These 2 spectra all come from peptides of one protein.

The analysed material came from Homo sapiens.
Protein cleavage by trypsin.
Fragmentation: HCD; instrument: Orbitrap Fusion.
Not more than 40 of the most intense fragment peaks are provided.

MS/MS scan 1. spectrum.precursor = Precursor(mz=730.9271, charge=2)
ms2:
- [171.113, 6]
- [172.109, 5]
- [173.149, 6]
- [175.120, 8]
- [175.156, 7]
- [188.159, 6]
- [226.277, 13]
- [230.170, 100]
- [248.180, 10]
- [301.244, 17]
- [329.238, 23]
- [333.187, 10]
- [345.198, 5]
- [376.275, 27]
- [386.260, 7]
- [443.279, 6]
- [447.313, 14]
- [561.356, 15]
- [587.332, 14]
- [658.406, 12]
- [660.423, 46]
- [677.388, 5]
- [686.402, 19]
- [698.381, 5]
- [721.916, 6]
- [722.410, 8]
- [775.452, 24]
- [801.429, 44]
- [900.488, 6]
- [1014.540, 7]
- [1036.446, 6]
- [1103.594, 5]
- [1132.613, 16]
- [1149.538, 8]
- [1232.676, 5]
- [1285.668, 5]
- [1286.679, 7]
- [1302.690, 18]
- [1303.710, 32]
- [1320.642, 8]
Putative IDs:
* [TMT6plex]-VGGSGVN[Deamidated]VNAK[TMT6plex] (confidence 0.99)
Marked peaks:
* 376.275 = y1
* 447.313 = y2
* 561.356 = y3
* 660.423 = y4
* 775.452 = y5
* 1132.613 = y10
* 329.238 = b1
* 386.260 = b2
* 443.279 = b3
* 587.332 = b5
* 686.402 = b6
* 801.429 = b7
* 900.488 = b8
* 1014.540 = b9
* 301.244 = a1
* 658.406 = a6
* 721.916 = precursor-H2O++
* 722.410 = precursor-NH3++
* 230.170 = intact tag

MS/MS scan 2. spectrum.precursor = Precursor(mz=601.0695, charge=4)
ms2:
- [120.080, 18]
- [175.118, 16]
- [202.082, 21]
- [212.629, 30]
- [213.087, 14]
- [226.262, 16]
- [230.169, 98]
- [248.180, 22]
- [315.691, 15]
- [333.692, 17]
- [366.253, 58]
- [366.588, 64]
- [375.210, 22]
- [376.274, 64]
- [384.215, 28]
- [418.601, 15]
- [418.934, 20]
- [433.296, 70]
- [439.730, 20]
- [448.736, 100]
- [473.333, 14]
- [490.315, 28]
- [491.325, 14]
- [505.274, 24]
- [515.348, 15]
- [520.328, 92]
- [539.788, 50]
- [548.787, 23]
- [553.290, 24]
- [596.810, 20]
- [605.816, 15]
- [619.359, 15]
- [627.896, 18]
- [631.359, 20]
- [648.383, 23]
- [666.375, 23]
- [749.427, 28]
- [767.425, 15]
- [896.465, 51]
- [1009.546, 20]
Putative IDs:
* [TMT6plex]-H[Carbamidomethyl]ELTEISNVDVETQSGK[TMT6plex] (confidence 0.90)
Marked peaks:
* 376.274 = y1
* 433.296 = y2
* 520.328 = y3
* 648.383 = y4
* 749.427 = y5
* 212.629 = b1++
* 553.290 = b2
* 666.375 = b3
* 333.692 = b3++
* 767.425 = b4
* 384.215 = b4++
* 896.465 = b5
* 448.736 = b5++
* 1009.546 = b6
* 505.274 = b6++
* 548.787 = b7++
* 605.816 = b8++
* 631.359 = y4-NH3
* 315.691 = y4-H2O++
* 375.210 = b4-H2O++
* 439.730 = b5-H2O++
* 539.788 = b7-H2O++
* 596.810 = precursor-NH3++++
* 202.082 = internal SN
* 230.169 = intact tag

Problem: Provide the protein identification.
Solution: Neuroblast differentiation-associated protein AHNAK (AHNAK, Q09666).